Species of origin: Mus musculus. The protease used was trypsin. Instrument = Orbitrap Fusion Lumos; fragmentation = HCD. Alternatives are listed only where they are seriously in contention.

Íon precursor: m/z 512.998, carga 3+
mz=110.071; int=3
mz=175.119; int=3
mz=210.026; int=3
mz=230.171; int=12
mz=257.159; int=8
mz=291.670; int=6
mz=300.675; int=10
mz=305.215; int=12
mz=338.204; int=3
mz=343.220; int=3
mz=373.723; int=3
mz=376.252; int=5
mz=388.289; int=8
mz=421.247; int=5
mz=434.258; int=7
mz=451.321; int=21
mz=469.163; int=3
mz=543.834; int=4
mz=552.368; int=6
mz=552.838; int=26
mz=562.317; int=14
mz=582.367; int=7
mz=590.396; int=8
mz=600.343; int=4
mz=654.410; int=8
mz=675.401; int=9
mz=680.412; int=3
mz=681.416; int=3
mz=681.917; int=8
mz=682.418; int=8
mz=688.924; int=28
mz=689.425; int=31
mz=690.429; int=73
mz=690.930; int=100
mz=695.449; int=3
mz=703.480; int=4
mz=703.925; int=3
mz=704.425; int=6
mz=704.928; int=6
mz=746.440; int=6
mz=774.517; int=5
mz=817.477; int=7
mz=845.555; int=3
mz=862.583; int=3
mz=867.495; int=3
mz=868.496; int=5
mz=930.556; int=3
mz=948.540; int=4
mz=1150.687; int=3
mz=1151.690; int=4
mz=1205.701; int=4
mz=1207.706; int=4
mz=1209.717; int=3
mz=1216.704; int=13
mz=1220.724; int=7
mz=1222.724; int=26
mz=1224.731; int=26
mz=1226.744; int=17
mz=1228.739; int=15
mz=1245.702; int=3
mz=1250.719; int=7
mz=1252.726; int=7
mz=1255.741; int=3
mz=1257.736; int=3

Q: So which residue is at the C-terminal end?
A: The residue is lysine (K).

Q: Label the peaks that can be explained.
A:
305.22  intact tag
434.26  b1
451.32  y1
543.83  b7^2+
552.37  y7^2+
562.32  b2
590.40  y2-NH3
675.40  b3
703.48  y3-NH3
746.44  b4
774.52  y4-NH3
817.48  b5
845.56  y5-NH3
862.58  y5
930.56  b6

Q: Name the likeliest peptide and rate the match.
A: (+304.21)-EQLAALRK(+304.21) [99%]

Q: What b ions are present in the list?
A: b1, b2, b3, b4, b5, b6 and b7.